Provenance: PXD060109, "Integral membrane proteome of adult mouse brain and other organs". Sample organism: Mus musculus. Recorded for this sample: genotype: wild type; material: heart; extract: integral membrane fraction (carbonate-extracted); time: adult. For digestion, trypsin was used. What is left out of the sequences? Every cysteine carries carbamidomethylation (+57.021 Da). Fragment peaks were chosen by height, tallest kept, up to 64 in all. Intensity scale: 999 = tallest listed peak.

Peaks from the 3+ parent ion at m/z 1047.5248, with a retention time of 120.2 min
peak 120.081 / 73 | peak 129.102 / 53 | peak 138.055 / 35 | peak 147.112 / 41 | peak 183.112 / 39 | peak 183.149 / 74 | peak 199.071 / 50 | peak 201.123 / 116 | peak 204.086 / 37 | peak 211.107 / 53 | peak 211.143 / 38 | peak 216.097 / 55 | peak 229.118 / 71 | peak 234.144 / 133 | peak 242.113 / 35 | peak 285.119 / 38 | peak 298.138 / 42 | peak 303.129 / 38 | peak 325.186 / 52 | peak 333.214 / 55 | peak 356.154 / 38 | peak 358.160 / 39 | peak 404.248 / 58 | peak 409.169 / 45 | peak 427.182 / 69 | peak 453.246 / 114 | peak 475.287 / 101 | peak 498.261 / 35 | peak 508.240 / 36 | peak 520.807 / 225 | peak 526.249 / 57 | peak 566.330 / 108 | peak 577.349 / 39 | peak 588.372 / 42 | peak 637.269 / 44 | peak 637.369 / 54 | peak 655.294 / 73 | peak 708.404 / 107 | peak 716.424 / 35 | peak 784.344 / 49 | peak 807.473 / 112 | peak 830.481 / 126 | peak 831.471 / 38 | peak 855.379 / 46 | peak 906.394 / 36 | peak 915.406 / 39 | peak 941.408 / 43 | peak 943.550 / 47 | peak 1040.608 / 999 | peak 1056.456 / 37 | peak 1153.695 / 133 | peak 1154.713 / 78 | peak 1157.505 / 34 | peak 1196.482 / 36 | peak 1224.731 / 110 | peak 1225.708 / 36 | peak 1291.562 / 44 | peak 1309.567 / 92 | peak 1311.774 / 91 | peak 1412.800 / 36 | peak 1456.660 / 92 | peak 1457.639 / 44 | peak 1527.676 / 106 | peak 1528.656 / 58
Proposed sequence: EVESVT[Formyl]PEHCIFASNTSALPINQIAAVSK [very likely]
Modifications: formylation on T6
Formula: C136H218N36O47S
Share of listed intensity explained: 79%
Bond coverage: 20 of 28
Order taken from the database: E1-V2, S4-C10, S14-N15
Assignments: 1040.61 (y10) | 520.81 (y10^2+) | 234.14 (y2) | 1153.70 (y11) | 830.48 (y8) | 201.12 (a2) | 453.25 (internal-PINQ) | 1224.73 (y12) | 566.33 (internal-PINQI) | 1527.68 (b13) | 475.29 (y5) | 1456.66 (b12) | 1309.57 (b11) | 1311.77 (y13) | 183.15 (internal-LP-CO) | 120.08 (F immonium) | 655.29 (b11^2+) | 229.12 (b2) | 427.18 (b4-H2O) | 404.25 (y4) | 526.25 (b5-H2O) | 333.21 (y3) | 216.10 (internal-NT) | 637.37 (internal-PINQIA) | 211.11 (b2-H2O) | 129.10 (y1-H2O) | 325.19 (internal-PIN) | 784.34 (internal-PEHCIF) | 943.55 (y9) | 1291.56 (b11-H2O) | 588.37 (y6) | 147.11 (y1) | 577.35 (y11^2+) | 915.41 (b16^2+) | 358.16 (b3) | 303.13 (internal-SNT) | 285.12 (internal-SNT-H2O) | 211.14 (internal-LP) | 1196.48 (b10) | 906.39 (b16-H2O^2+) | 1412.80 (y14) | 716.42 (y7)